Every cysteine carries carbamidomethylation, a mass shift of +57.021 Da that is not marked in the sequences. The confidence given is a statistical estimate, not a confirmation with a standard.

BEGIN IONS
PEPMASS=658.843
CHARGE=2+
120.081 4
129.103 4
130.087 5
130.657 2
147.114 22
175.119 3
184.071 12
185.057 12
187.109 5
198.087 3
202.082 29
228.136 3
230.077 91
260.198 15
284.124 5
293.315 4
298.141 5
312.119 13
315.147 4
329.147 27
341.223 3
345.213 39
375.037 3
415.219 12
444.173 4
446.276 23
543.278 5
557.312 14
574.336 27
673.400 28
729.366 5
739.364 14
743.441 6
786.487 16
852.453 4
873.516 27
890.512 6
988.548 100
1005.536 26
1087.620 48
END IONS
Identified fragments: [(129.103, "y1-H2O"), (130.087, "y1-NH3"), (147.114, "y1"), (202.082, "a2"), (228.136, "internal VQ"), (230.077, "b2"), (260.198, "y2"), (312.119, "b3-NH3"), (315.147, "internal QW"), (329.147, "b3"), (415.219, "internal VDSL"), (444.173, "b4"), (446.276, "y3"), (557.312, "y4-NH3"), (574.336, "y4"), (673.400, "y5"), (786.487, "y6"), (873.516, "y7"), (988.548, "y8"), (1087.620, "y9")]
ID: NDVDSLVQWIK
Confidence: very high, 99%
Modifications: none | Monoisotopic mass: 1315.6772 Da | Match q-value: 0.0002 | Protein match: Uncharacterized protein LOC113498869 isoform X3 (LOC113498972, A0A7E5W352) | Location: 14-24 | Residues the ladder does not order: N1-D2

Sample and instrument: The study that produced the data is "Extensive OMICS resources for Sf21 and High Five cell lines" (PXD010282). Species listed for the study: Spodoptera frugiperda and Trichoplusia ni. Cleaved with trypsin. The peak lists were processed by MaxQuant, which moves fragments of known charge to their 1+ m/z.